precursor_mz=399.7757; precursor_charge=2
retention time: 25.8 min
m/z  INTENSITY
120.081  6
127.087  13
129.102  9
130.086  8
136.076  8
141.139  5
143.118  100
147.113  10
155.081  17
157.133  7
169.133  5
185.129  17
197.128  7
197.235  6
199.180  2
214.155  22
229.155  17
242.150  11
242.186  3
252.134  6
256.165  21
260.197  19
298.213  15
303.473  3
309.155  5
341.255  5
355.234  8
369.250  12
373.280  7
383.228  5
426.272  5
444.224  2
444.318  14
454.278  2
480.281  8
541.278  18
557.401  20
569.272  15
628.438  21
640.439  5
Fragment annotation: y(1) (147.113), y(2) (260.197), y(3) (373.280), y(4) (444.318), y(5) (557.401), y(6) (628.438), b(2) (242.150), b(3) (355.234), b(4) (426.272), y(1)-H2O (129.102), y(1)-NH3 (130.086), y(2)-H2O (242.186), a(1) (143.118), a(2) (214.155), AI-CO internal (157.133), AI internal (185.129), AIA internal (256.165), IAL internal (298.213), AIAL internal (369.250)
Potential peptides:
#1 [+57.0215]-IAIALLK (probable)
Mods: carbamidomethylation on the N-terminus; Calculated mass: 797.5375 Da; Precursor mass error: -0.8 ppm; Matched intensity: 67%; Bonds covered: 6 of 6; Precursor neutral mass: 797.537 Da

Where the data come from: The sample was prepared from Homo sapiens. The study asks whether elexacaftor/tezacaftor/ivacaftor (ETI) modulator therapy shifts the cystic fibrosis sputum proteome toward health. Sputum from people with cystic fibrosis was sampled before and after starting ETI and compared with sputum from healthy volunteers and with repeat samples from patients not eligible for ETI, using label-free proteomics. Conditions of this sample: material: sputum. Digested with trypsin. Analysis was carried out on Q Exactive HF.